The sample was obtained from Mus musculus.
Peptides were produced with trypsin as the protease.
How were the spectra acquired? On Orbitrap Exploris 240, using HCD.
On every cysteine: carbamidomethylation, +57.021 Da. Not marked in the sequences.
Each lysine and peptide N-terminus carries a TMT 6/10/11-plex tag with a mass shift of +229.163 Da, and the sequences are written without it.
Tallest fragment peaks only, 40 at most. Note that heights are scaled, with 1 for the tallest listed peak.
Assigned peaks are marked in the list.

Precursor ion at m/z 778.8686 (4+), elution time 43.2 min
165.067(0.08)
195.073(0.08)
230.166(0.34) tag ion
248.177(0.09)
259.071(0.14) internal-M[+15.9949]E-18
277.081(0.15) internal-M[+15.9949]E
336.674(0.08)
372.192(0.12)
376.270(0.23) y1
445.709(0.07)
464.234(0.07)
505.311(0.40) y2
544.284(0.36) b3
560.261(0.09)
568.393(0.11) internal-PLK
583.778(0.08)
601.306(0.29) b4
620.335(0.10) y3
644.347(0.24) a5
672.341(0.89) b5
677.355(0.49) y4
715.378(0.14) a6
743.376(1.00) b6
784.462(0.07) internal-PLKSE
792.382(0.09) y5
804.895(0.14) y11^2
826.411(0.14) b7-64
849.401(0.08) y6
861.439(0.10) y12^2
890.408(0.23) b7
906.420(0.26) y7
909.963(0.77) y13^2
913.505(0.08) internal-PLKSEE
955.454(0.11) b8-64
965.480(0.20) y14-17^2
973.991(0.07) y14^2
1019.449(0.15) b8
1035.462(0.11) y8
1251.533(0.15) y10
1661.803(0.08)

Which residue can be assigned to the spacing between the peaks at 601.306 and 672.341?
Measured gap 71.035 versus residue mass 71.037: a match to alanine (A).

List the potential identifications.
AQDGAAM[+15.9949]EM[+15.9949]QPLKSEEGGDGDEK, 0.99

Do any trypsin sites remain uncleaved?
1 altogether: after K13.